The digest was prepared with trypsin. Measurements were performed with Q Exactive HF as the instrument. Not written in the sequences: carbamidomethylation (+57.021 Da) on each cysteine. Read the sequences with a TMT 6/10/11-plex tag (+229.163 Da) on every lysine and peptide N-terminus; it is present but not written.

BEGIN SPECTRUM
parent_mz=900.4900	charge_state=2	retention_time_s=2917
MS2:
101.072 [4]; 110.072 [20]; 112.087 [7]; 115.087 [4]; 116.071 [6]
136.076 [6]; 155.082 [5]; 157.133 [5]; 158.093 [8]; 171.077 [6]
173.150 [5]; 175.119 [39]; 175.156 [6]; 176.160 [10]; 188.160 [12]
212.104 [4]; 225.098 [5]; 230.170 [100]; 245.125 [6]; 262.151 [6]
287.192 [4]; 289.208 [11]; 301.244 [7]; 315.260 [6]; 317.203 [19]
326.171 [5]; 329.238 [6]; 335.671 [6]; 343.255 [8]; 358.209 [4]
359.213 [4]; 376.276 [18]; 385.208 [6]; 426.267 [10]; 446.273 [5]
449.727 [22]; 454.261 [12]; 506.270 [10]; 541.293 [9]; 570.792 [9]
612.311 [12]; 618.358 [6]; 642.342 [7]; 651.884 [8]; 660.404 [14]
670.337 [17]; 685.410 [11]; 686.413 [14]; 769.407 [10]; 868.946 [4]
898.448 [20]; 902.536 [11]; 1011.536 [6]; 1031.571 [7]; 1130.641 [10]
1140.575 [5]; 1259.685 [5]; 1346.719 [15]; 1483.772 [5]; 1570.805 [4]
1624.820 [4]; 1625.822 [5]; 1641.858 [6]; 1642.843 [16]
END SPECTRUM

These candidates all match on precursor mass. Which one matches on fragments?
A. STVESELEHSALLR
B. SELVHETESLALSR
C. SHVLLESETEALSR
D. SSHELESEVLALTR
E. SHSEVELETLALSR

Option E. Matched b and y ions stand at 4 for A, 5 for B, 7 for C, 7 for D and 20 for E.

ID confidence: confident
Marked peaks: 110.072 = imm(H) | 112.087 = imm(R-NH3) | 158.093 = y1-NH3 | 175.119 = y1 | 225.098 = int(HS) | 230.170 = cleaved tag | 245.125 = y2-NH3 | 262.151 = y2 | 289.208 = a1 | 317.203 = b1 | 358.209 = y3-NH3 | 426.267 = a2 | 446.273 = y4 | 454.261 = b2 | 506.270 = b7++ | 541.293 = b3 | 570.792 = b8++ | 612.311 = b9-H2O++ | 642.342 = a4 | 660.404 = y6 | 670.337 = b4 | 769.407 = b5 | 898.448 = b6 | 902.536 = y8 | 1011.536 = b7 | 1031.571 = y9 | 1130.641 = y10 | 1140.575 = b8 | 1259.685 = y11 | 1346.719 = y12 | 1483.772 = y13